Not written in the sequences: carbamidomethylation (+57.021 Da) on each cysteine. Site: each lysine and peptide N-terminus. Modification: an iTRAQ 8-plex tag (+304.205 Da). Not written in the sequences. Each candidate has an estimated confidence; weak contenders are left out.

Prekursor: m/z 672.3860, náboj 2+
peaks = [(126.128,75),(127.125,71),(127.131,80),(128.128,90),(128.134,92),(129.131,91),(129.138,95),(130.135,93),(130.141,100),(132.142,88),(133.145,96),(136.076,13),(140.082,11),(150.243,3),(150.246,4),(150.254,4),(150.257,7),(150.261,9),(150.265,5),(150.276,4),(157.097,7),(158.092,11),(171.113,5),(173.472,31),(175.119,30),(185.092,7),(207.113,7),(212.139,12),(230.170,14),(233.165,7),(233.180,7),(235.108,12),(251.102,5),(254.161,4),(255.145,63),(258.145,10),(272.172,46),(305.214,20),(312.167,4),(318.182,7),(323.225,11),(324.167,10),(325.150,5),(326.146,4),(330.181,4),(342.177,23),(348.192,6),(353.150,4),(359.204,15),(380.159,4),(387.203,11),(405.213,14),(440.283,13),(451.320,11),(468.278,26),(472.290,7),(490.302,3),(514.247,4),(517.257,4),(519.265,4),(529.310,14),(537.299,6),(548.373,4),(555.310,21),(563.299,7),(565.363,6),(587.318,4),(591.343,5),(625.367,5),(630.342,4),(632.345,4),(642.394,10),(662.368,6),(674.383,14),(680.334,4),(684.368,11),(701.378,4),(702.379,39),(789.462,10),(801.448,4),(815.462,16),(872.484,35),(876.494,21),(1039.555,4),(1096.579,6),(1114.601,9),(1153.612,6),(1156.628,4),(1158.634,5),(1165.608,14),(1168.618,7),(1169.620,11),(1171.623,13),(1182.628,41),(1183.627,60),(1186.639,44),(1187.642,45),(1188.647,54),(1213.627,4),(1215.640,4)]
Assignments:
| m/z | ion |
|---|---|
| 175.119 | y1 |
| 272.172 | y2 |
| 359.204 | y3 |
| 472.290 | y4 |
| 529.310 | y5 |
| 642.394 | y6 |
| 789.462 | y7 |
| 876.494 | y8 |
| 468.278 | b1 |
| 555.310 | b2 |
| 702.379 | b3 |
| 815.462 | b4 |
| 872.484 | b5 |
| 158.092 | y1-NH3 |
| 254.161 | y2-H2O |
| 255.145 | y2-NH3 |
| 342.177 | y3-NH3 |
| 625.367 | y6-NH3 |
| 537.299 | b2-H2O |
| 684.368 | b3-H2O |
| 440.283 | a1 |
| 674.383 | a3 |
| 258.145 | int(GIS) |
| 318.182 | int(FIG) |
| 330.181 | int(SFI-H2O) |
| 348.192 | int(SFI) |
| 405.213 | int(SFIG) |
| 136.076 | Imm-Y |
| 305.214 | tag ion |
Suggested sequence: YSFIGISPR
ID confidence: 99%
Runners-up: none
Mods: only the fixed ones
Molecular formula: C56[13C]7H98N15[15N]O16
Calculated mass: 1342.7552 Da
Mass error: +1.7 ppm
Intensity explained: 24%
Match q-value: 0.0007
Residues whose order the peaks leave open: none

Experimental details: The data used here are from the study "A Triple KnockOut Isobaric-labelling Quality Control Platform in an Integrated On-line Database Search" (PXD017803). Sample from Saccharomyces cerevisiae. Proteolysis: trypsin. Fragmentation by HCD.